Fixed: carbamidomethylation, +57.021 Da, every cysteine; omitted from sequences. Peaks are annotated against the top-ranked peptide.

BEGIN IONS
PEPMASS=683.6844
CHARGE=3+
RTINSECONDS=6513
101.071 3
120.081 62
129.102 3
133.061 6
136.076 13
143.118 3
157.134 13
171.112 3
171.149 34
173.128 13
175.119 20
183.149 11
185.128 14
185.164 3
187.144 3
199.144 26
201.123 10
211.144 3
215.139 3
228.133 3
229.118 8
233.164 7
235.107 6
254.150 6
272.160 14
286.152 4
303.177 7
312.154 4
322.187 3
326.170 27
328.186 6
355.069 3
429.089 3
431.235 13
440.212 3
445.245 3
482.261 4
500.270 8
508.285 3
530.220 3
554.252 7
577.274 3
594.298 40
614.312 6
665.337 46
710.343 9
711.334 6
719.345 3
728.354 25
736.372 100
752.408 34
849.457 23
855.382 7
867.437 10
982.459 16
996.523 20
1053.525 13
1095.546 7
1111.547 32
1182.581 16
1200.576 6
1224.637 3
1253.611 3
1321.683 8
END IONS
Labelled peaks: 175.119 y1+, 303.177 y2+, 431.235 y3+, 594.298 y4+, 665.337 y5+, 736.372 y6+, 849.457 y7+, 996.523 y8+, 1111.547 y9+, 1224.637 y10+, 1321.683 y11+, 199.144 b2+, 328.186 b3+, 500.270 b5+, 614.312 b7+, 728.354 b8+, 1053.525 b11+, 1200.576 b12+, 286.152 y2-NH3+, 577.274 y4-NH3+, 719.345 y6-NH3+, 482.261 b5-H2O+, 710.343 b8-H2O+, 711.334 b8-NH3+, 1182.581 b12-H2O+, 171.149 a2+, 183.149 int. PL-CO, 201.123 int. VE-CO, 211.144 int. PL, 229.118 int. VE, 235.107 int. AY, 326.170 int. PLD, 440.212 int. NPLD, 101.071 imm. Q, 120.081 imm. F, 136.076 imm. Y
Proposed peptide: VVETAGGNPLDFIAAYQQR
Reliability: 99%
Lower-ranked matches: none
Explained intensity: 76% | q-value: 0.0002 | Neutral mass: 2048.031 Da | Residues whose order the peaks leave open: T4-A5
Probable co-eluting peptide: LASLDDPFSVFR [z=2] - 185.128 b2+, 272.160 b3+, 322.187 y2+, 508.285 y4+, 752.408 y6+, 867.437 y7+, 982.459 y8+, 1095.546 y9+, 1253.611 y11+

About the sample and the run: enzyme=trypsin. What were the spectra measured on? Q Exactive HF.